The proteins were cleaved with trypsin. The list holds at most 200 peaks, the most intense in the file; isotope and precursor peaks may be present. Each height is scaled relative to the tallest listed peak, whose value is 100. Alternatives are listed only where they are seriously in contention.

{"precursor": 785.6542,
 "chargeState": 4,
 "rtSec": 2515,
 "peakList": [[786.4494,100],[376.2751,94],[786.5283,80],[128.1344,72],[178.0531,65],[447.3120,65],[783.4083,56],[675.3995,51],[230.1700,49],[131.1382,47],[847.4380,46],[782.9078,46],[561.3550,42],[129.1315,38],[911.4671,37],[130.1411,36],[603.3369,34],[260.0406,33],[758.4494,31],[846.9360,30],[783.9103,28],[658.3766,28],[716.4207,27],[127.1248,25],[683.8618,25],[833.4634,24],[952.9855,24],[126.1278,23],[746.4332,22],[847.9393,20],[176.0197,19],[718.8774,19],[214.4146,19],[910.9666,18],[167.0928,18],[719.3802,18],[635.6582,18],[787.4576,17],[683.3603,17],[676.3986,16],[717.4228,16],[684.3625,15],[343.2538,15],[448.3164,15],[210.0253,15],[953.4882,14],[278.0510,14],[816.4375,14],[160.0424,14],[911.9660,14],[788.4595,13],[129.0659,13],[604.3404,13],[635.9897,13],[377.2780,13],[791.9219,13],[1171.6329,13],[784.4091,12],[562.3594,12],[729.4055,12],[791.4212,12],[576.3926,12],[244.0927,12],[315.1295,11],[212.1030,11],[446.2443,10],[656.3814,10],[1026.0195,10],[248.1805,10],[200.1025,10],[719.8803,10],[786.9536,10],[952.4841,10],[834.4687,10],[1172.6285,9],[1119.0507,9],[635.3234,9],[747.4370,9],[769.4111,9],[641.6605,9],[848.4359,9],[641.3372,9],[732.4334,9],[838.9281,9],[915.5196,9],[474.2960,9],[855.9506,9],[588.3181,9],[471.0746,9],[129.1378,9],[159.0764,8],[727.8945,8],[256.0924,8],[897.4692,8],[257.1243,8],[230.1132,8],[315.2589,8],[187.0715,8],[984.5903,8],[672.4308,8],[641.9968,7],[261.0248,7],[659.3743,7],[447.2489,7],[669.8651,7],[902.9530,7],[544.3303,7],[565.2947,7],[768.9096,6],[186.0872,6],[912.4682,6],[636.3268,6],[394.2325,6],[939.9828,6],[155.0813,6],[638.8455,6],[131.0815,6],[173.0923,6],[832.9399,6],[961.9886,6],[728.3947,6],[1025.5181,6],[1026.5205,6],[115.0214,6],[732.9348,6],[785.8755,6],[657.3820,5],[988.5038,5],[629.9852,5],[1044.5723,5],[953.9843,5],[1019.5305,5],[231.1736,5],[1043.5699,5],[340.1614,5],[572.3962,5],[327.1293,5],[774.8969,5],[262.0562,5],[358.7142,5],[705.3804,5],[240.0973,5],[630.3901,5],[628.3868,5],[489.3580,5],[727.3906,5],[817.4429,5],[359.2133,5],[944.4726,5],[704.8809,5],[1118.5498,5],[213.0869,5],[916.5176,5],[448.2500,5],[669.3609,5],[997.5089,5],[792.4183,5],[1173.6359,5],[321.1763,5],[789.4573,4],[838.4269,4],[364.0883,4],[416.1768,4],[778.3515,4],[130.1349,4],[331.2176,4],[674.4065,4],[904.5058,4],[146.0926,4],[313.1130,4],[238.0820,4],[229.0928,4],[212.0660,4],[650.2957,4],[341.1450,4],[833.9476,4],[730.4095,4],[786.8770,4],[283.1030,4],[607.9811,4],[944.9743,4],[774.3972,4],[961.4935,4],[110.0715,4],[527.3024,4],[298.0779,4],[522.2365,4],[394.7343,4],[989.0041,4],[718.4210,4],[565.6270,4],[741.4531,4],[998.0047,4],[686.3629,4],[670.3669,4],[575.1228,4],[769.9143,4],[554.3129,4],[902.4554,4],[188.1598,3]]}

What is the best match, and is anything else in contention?
(tmt)-LMEIAQQQH(cam)AQQQTAGADASANNAK(tmt)
Estimated confidence: 90%

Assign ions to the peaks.
110.0715 -> imm. H; 126.1278 -> tag reporter; 127.1248 -> tag reporter; 128.1344 -> tag reporter; 129.0659 -> int. AG; 129.1315 -> tag reporter; 129.1378 -> tag reporter; 130.1349 -> tag reporter; 130.1411 -> tag reporter; 131.0815 -> int. AS-CO; 131.1382 -> tag reporter; 155.0813 -> int. TA-H2O; 159.0764 -> int. AS; 173.0923 -> int. TA; 186.0872 -> int. AN; 187.0715 -> int. AD; 200.1025 -> int. AQ; 212.1030 -> int. QT-H2O; 229.0928 -> int. NN; 230.1132 -> int. QT; 230.1700 -> tag ion; 231.1736 -> tag ion isotope; 244.0927 -> int. GAD; 257.1243 -> int. QQ; 315.1295 -> int. AGAD; 315.2589 -> a1+; 343.2538 -> b1+; 376.2751 -> y1+; 377.2780 -> y1+ isotope; 447.3120 -> y2+; 448.3164 -> y2+ isotope; 474.2960 -> b2+; 544.3303 -> y3-NH3+; 561.3550 -> y3+; 562.3594 -> y3+ isotope; 565.2947 -> y10-H2O++; 603.3369 -> b3+; 604.3404 -> b3+ isotope; 658.3766 -> y4-NH3+; 659.3743 -> y4-NH3+ isotope; 675.3995 -> y4+; 676.3986 -> y4+ isotope; 683.3603 -> b9++; 683.8618 -> b9++ isotope; 684.3625 -> b9++ 2nd isotope; 716.4207 -> b4+; 717.4228 -> b4+ isotope; 718.4210 -> b4+ 2nd isotope; 718.8774 -> b10++; 719.3802 -> b10++ isotope; 719.8803 -> b10++ 2nd isotope; 729.4055 -> y5-NH3+; 730.4095 -> y5-NH3+ isotope; 746.4332 -> y5+; 747.4370 -> y5+ isotope; 774.3972 -> b11-NH3++; 774.8969 -> b11-NH3++ isotope; 782.9078 -> b11++; 783.4083 -> b11++ isotope; 783.9103 -> b11++ 2nd isotope; 784.4091 -> b11++ 3rd isotope; 816.4375 -> y6-NH3+; 817.4429 -> y6-NH3+ isotope; 833.4634 -> y6+; 834.4687 -> y6+ isotope; 838.4269 -> b12-NH3++; 846.9360 -> b12++; 847.4380 -> b12++ isotope; 847.9393 -> b12++ 2nd isotope; 848.4359 -> b12++ 3rd isotope; 902.4554 -> b13-NH3++; 902.9530 -> b13-NH3++ isotope; 904.5058 -> y7+; 910.9666 -> b13++; 911.4671 -> b13++ isotope; 911.9660 -> b13++ 2nd isotope; 912.4682 -> b13++ 3rd isotope; 915.5196 -> b6+; 916.5176 -> b6+ isotope; 952.4841 -> b14-H2O++; 952.9855 -> b14-NH3++; 953.4882 -> b14-NH3++ isotope; 953.9843 -> b14-NH3++ 2nd isotope; 961.4935 -> b14++; 961.9886 -> b14++ isotope; 988.5038 -> b15-NH3++; 989.0041 -> b15-NH3++ isotope; 1019.5305 -> y8+; 1025.5181 -> b16++; 1026.0195 -> b16++ isotope; 1026.5205 -> b16++ 2nd isotope; 1043.5699 -> b7+; 1044.5723 -> b7+ isotope; 1118.5498 -> b18++; 1119.0507 -> b18++ isotope; 1171.6329 -> b8+; 1172.6285 -> b8+ isotope; 1173.6359 -> b8+ 2nd isotope

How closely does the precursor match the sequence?
m/z (calc) = 785.6543; error = -0.2 ppm.

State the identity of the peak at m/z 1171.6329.
The peak at m/z 1171.6329 is assigned to b8+, which represents the first 8 residues (LMEIAQQQ), charge 1+.